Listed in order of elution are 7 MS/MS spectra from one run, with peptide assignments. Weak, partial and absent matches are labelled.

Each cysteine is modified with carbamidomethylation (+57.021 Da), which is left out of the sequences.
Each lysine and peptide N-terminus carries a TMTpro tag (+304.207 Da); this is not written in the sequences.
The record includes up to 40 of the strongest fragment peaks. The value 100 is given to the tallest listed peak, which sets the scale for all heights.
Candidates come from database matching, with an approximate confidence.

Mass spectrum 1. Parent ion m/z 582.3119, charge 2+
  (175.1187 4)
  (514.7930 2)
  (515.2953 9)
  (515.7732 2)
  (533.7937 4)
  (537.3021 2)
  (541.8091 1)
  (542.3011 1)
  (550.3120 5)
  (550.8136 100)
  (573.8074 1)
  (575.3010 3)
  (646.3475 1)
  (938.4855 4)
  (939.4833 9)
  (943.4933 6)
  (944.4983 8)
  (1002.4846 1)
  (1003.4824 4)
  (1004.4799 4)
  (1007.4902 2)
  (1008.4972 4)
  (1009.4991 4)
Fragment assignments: y1 175.12, y5-H2O 550.31, p-NH3 2+ 573.81, b4-CH4SO 646.35
Possible peptides: {"SGM(ox)NS(-h2o)PLR": 0.20, "S(-h2o)GM(ox)NSPLR": 0.10}
The peaks do not settle the modification site.

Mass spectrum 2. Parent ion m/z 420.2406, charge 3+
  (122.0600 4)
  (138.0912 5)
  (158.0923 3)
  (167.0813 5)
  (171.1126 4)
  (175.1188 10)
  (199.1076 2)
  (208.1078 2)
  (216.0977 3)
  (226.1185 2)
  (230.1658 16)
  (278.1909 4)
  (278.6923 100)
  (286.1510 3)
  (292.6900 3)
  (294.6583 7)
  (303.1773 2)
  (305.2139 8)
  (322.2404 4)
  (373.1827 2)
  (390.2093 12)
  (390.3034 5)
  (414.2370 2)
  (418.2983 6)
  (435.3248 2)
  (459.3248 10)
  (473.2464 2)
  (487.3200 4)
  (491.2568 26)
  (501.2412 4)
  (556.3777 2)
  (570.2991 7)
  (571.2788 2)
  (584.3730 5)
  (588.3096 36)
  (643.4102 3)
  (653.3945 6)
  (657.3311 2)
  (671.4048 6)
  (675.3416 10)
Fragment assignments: y1-NH3 158.09, int(S(-h2o)P) 167.08, int(PT-CO) 171.11, y1 175.12, int(PT) 199.11, int(SQ) 216.10, y2-NH3 286.15, y5 2+ 294.66, y2 303.18, intact tag 305.21, y3-NH3 373.18, y3 390.21, a1 390.30, p-H2O 3+ 414.24, b1 418.30, a2 459.32, y4-H2O 473.25, b2 487.32, y4 491.26, a3 556.38, y5-H2O 570.30, y5-NH3 571.28, b3 584.37, y5 588.31, a4 643.41, b4-H2O 653.39, y6-H2O 657.33, b4 671.40, y6 675.34
Possible peptides: {"LS(-h2o)PSPTSQR": 0.85}
Elemental formula: C48[13C]7H92N14[15N]2O17 | Cleavages seen: 8 of 8 | Protein: Prelamin-A/C (LMNA, P02545) | Organism: Homo sapiens | Residues the ladder does not order: none

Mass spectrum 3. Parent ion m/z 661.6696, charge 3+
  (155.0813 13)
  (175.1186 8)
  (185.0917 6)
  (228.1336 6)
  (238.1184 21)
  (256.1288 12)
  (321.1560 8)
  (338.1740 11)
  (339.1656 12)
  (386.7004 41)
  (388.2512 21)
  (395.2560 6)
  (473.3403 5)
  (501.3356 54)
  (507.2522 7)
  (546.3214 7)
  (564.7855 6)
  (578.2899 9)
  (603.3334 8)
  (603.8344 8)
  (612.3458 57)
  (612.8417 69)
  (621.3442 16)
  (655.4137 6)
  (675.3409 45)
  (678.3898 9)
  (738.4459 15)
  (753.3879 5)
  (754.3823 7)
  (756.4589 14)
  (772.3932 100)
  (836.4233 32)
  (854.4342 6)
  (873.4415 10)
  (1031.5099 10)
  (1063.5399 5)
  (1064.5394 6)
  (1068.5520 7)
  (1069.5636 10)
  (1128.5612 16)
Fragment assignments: int(PG) 155.08, y1 175.12, int(PGT-H2O) 238.12, int(PGT) 256.13, y7 2+ 338.17, y8 2+ 386.70, b2-H3PO4 501.34, y5 507.25, y12 2+ 564.79, y6 578.29, b4-H3PO4 655.41, y7 675.34, b4 753.39, y8-H2O 754.38, b5-H3PO4 756.46, y8 772.39, b5-H2O 836.42, b5 854.43, y9 873.44, y11 1031.51, y12 1128.56
Possible peptides: {"T(ph)LPGTPGTTPPAASSSR via the M+1 peak": 0.99}
Elemental formula: C75[13C]7H138N21[15N]2O31P | Cleavages seen: 9 of 16 | Protein: Dystrophia myotonica WD repeat-containing protein (DMWD, Q09019) | Organism: Homo sapiens | Residues the ladder does not order: T1-G4, G7-T8, A13-S16

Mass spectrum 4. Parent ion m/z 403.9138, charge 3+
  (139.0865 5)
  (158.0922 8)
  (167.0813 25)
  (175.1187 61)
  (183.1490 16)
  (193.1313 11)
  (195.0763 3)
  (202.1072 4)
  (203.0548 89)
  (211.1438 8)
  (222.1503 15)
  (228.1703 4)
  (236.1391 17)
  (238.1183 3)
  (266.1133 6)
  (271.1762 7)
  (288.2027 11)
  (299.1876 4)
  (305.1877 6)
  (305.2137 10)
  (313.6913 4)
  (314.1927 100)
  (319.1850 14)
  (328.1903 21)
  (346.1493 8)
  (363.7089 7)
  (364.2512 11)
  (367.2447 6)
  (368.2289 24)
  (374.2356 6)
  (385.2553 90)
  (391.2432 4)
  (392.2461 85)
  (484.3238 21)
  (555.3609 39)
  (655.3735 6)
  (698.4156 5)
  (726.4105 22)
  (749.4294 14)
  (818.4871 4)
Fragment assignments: int(PS(-h2o)-CO) 139.09, y1-NH3 158.09, int(PS(-h2o)) 167.08, y1 175.12, int(PL-CO) 183.15, y3 2+ 193.13, int(PL) 211.14, int(S(-h2o)PA) 238.12, y2-NH3 271.18, y2 288.20, intact tag 305.21, a1 364.25, y3-H2O 367.24, y3-NH3 368.23, y3 385.26, b1 392.25, y4 484.32, y5 555.36, b4 655.37, a5 698.42, b5 726.41, y8 818.49
Possible peptides: {"SPS(-h2o)PAVPLR": 0.85}
Elemental formula: C49[13C]7H93N13[15N]2O14 | Cleavages seen: 6 of 8 | Protein: Nuclear factor related to kappa-B-binding protein (NFRKB, Q6P4R8) | Organism: Homo sapiens | Residues the ladder does not order: P2-P4

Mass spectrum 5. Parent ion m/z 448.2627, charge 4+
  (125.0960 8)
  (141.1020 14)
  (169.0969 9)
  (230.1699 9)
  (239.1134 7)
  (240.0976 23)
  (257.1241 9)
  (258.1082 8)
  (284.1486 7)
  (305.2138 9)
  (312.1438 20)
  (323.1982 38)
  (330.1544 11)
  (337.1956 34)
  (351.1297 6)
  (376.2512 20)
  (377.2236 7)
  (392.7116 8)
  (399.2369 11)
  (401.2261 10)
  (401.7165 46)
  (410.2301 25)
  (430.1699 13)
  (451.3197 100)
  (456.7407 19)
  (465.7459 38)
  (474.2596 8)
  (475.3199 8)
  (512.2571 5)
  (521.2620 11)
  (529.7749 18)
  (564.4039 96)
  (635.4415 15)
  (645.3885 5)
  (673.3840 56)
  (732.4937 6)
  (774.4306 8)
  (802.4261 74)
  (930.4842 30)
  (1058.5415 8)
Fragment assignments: int(VS(-h2o)-CO) 141.10, int(VS(-h2o)) 169.10, int(EQ-H2O) 240.10, int(QQ) 257.12, int(EQ) 258.11, intact tag 305.21, b1 376.25, y1 451.32, b2 475.32, y2 564.40, y3 635.44, a4 645.39, b4 673.38, y4 732.49, a5 774.43, b5 802.43, b6 930.48, b7 1058.54
Possible peptides: {"AVS(-h2o)EEQQPALK": 0.80, "AVSE(-h2o)EQQPALK": 0.05}
The peaks do not settle the modification site.
Protein: ATP-binding cassette sub-family F member 1 (ABCF1, Q8NE71) | Organism: Homo sapiens

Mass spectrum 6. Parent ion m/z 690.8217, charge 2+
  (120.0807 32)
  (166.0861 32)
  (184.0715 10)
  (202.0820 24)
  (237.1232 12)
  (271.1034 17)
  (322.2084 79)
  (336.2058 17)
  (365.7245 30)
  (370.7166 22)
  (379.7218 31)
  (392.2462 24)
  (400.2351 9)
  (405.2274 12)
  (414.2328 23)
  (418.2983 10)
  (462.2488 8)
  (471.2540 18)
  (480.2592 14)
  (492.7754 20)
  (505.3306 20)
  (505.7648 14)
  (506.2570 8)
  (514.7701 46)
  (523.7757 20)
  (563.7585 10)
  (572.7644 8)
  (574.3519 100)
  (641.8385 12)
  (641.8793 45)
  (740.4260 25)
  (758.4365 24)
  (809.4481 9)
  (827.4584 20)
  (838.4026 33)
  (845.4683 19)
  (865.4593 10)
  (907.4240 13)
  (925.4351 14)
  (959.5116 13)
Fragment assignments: F immonium 120.08, y1 166.09, y2 237.12, b1 392.25, b2 505.33, b3-H3PO4 574.35, p-H3PO4 2+ 641.84, b5-H3PO4 758.44, b5-H2O 838.40, b6-H3PO4 845.47, b6-H2O 925.44, b7-H3PO4 959.51
Possible peptides: {"SLS(ph)PSSNSAF": 0.99}
Elemental formula: C50[13C]7H91N12[15N]2O23P | Cleavages seen: 4 of 9 | Protein: Junctional cadherin 5-associated protein (JCAD, Q9P266) | Organism: Homo sapiens | Termini: one end was not made by the enzyme | Residues the ladder does not order: S3-S8

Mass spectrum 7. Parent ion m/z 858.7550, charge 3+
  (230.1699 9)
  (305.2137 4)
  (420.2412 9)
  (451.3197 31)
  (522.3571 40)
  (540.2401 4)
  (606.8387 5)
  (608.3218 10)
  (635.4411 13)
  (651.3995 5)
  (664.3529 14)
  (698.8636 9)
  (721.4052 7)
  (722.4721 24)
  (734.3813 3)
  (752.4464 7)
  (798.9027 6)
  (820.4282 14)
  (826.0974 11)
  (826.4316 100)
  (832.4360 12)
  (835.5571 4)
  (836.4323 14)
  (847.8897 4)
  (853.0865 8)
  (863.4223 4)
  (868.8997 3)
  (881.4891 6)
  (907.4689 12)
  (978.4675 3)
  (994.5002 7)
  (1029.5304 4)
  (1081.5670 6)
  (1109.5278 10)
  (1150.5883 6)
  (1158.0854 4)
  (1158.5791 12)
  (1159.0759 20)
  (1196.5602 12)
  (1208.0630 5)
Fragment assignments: intact tag 305.21, y1 451.32, y2 522.36, b3 608.32, y3 635.44, b4 721.41, y4 722.47, y14-H3PO4 2+ 820.43, y5 835.56, b5 836.43, b6 907.47, b7 994.50, b8 1109.53, b9 1196.56
Possible peptides: {"SSELDASDSSS(ph)SSNLSLAK via the M+1 peak": 0.25, "SSELDASDSSSS(ph)SNLSLAK via the M+1 peak": 0.25, "SSELDASDSSSSS(ph)NLSLAK via the M+1 peak": 0.25, "SSELDASDSS(ph)SSSNLSLAK via the M+1 peak": 0.20}
The peaks do not settle the modification site.
Protein: MAP/microtubule affinity-regulating kinase 3 (MARK3, P27448) | Organism: Homo sapiens

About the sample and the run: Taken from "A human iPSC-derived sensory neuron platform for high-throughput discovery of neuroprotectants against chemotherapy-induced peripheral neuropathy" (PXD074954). Taxonomy: Homo sapiens. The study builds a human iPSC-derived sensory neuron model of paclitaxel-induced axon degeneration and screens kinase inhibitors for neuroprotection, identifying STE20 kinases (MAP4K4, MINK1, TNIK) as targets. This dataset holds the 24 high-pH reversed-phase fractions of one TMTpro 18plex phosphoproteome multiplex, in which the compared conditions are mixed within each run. Recorded for this sample: run type: fraction series; extract: Fe-NTA phosphopeptide enrichment; fraction: 2. Digestion enzyme: trypsin. Instrument and fragmentation method: Orbitrap Ascend, HCD.